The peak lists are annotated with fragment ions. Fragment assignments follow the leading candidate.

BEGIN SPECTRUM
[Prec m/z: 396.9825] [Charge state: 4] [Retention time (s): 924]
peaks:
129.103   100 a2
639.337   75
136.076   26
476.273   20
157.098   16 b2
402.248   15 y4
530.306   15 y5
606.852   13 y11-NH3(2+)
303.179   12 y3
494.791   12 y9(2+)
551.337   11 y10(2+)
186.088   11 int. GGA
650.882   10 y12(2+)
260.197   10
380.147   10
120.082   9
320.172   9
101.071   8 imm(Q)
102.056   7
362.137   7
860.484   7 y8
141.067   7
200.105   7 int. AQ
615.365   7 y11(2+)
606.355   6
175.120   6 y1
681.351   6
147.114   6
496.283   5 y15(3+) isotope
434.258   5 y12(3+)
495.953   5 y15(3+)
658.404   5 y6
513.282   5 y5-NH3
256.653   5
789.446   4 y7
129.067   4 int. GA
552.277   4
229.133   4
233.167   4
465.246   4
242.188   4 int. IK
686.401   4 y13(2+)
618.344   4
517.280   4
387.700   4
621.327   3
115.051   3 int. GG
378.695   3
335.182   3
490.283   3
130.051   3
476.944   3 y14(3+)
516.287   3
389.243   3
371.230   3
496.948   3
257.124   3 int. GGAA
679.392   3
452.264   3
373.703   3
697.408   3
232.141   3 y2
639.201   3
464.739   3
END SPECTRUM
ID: VGGAAQIKAMKQVAGR
Certainty: 0.99
Next best: n/a
Molecular formula: C67H121N23O19S; Monoisotopic mass: 1583.8930 Da; Precursor error: +5.0 ppm; Matched intensity: 53%; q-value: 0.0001

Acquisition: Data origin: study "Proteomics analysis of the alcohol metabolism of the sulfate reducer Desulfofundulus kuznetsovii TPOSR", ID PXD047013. The origin of the sample is Desulfofundulus sp. TPOSR. Experimental condition: strain: TPOSR (DSM 110707); genome: GCF_011393055.1; material: cells; treatment: lactate (20 mM) as electron donor; time: mid-exponential phase. Proteolysis was carried out with trypsin. MS instrument: Orbitrap Exploris 480 | fragmentation: HCD.